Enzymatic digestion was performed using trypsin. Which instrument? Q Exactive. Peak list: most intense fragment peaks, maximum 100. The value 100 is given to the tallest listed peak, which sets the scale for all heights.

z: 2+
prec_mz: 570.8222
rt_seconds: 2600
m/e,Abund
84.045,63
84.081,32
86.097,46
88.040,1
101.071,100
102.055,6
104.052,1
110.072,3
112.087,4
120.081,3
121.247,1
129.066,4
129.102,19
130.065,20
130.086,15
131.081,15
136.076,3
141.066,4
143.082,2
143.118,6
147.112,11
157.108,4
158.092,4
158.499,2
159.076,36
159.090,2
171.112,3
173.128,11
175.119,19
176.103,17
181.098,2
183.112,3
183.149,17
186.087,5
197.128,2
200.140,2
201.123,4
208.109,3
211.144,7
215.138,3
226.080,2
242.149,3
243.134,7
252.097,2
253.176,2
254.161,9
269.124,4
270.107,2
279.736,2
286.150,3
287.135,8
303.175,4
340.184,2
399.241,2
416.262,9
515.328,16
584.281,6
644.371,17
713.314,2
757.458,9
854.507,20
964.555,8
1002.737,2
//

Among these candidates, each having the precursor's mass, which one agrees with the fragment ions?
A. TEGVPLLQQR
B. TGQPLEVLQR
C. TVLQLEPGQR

Answer: B
The counts of b and y ions that match are 2 for A, 9 for B and 3 for C.

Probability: 99%
Fragment assignments: {"84.045": "imm. E-18", "86.097": "imm. L/I", "101.071": "imm. Q", "102.055": "imm. E", "112.087": "imm. R-17", "131.081": "a(2)", "141.066": "b(2)-18", "157.108": "y(1)-18", "158.092": "y(1)-17", "159.076": "b(2)", "175.119": "y(1)", "269.124": "b(3)-18", "270.107": "b(3)-17", "286.150": "y(2)-17", "287.135": "b(3)", "303.175": "y(2)", "399.241": "y(3)-17", "416.262": "y(3)", "515.328": "y(4)", "644.371": "y(5)", "757.458": "y(6)", "854.507": "y(7)", "964.555": "y(8)-18"}